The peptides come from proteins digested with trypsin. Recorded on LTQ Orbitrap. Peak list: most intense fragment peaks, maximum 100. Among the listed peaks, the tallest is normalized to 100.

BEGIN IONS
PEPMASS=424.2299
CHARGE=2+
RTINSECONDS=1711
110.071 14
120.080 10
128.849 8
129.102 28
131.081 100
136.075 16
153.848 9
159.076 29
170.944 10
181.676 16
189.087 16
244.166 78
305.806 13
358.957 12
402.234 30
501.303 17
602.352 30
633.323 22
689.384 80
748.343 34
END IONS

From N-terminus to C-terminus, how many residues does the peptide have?
The peptide has 9 residues.

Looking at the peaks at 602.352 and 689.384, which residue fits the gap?
The step is 87.032; serine (S) has residue mass 87.032 and matches it.

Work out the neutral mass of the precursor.
Take the m/z, subtract 1.00728, multiply what remains by 2, and you get 846.445 Da.

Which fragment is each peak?
y2 +PK 244.166, y4 +SA 402.234, y5 +V 501.303, y6 +T 602.352, y7 +S 689.384, b2 +SA 159.076, y1-H2O 129.102, a2 131.081, int. ST 189.087

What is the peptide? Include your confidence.
SASTVSAPK (99%)